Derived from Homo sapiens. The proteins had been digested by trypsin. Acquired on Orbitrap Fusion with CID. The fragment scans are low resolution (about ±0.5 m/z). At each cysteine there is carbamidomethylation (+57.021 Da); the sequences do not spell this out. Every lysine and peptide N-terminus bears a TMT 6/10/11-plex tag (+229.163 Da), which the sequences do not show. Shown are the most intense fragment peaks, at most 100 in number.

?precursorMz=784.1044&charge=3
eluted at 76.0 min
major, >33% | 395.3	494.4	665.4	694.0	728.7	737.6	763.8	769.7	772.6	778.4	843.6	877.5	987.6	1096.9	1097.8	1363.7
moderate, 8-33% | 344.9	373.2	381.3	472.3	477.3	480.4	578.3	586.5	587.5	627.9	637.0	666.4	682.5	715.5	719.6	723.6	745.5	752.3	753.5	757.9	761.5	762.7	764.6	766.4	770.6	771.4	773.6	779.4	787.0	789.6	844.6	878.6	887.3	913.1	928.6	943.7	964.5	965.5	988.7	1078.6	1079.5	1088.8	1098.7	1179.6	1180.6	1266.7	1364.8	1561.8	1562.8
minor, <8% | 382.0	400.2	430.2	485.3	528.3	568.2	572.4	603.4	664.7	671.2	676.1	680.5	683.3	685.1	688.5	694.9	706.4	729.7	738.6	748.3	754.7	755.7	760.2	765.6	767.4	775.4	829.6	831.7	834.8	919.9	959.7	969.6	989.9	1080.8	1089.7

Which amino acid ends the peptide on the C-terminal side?
Arginine, R.

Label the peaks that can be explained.
344.9 [b2^2+] | 373.2 [y3-NH3] | 395.3 [b3^2+] | 477.3 [y4] | 494.4 [b5^2+] | 578.3 [y5] | 586.5 [b7^2+] | 637.0 [b8^2+] | 665.4 [y6] | 666.4 [y6 13C] | 682.5 [y13^2+] | 688.5 [b2] | 694.0 [b9^2+] | 728.7 [b10-H2O^2+] | 737.6 [b10^2+] | 761.5 [a3] | 772.6 [b3-NH3 or y15-H2O^2+] | 787.0 [b11^2+] | 789.6 [b3] | 843.6 [b12^2+] | 877.5 [y8] | 878.6 [y8 13C] | 887.3 [b13^2+] | 928.6 [b14-H2O^2+] | 959.7 [a5] | 964.5 [y9] | 965.5 [y9 13C] | 969.6 [b5-H2O] | 987.6 [b5] | 988.7 [b5 13C] | 1078.6 [y10] | 1079.5 [y10 13C] | 1088.8 [b17^2+] | 1179.6 [y11] | 1180.6 [y11 13C] | 1266.7 [y12] | 1363.7 [y13] | 1364.8 [y13 13C] | 1561.8 [y15] | 1562.8 [y15 13C]

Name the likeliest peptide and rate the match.
KTTPTPSTNSVLSTSTNR
Confidence in the match: almost certain, 99%
Not ruled out: -

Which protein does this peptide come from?
Serine/threonine-protein kinase MARK2 (MARK2, Q7KZI7), residues 465 to 482.

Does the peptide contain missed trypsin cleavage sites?
The missed-cleavage count is 1, with no cut after K1.

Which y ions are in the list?
y4, y5, y6, y8, y9, y10, y11, y12, y13 and y15.

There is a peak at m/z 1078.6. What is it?
m/z 1078.6 represents y10, namely the last 10 residues (NSVLSTSTNR), charge 1+.